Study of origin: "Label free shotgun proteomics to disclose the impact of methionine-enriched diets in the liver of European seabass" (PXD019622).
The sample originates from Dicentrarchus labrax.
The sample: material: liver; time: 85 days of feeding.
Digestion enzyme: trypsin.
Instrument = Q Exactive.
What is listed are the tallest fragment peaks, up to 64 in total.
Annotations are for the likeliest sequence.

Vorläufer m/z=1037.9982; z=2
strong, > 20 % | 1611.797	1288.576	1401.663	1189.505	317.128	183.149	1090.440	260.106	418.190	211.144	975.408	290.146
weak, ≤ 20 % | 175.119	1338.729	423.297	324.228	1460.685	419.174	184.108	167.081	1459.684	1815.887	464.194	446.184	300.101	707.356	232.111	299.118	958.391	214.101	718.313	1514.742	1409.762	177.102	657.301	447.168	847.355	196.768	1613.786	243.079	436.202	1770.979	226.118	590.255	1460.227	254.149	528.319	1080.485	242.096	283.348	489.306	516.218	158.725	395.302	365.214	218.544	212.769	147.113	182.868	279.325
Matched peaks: 175.119 (y1) | 290.146 (y2) | 590.255 (y5) | 718.313 (y6) | 847.355 (y7) | 975.408 (y8) | 1090.440 (y9) | 1189.505 (y10) | 1288.576 (y11) | 1401.663 (y12) | 1514.742 (y13) | 1611.797 (y14) | 1815.887 (y16) | 260.106 (b2) | 317.128 (b3) | 464.194 (b4) | 1613.786 (b14) | 958.391 (y8-NH3) | 242.096 (b2-H2O) | 243.079 (b2-NH3) | 299.118 (b3-H2O) | 300.101 (b3-NH3) | 446.184 (b4-H2O) | 447.168 (b4-NH3) | 657.301 (b6-NH3) | 232.111 (a2) | 436.202 (a4) | 183.149 (PI-CO internal) | 211.144 (PI internal) | 324.228 (PII internal) | 423.297 (PIIV internal)
Ranking:
1) QMGFPIIVVDQEQQGDDR | 0.99
Modified residues: none | Chemical formula: C88H139N25O31S | Calculated monoisotopic mass: 2073.9790 Da | Share of listed intensity explained: 72% | Bonds covered: 15 of 17 | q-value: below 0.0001 | Source protein: Aminopeptidase (npepps, A0A8C4HLJ7) | Species: Dicentrarchus labrax | Observed mass: 2073.982 Da | Residues whose order the peaks leave open: Q1-M2, G15-D16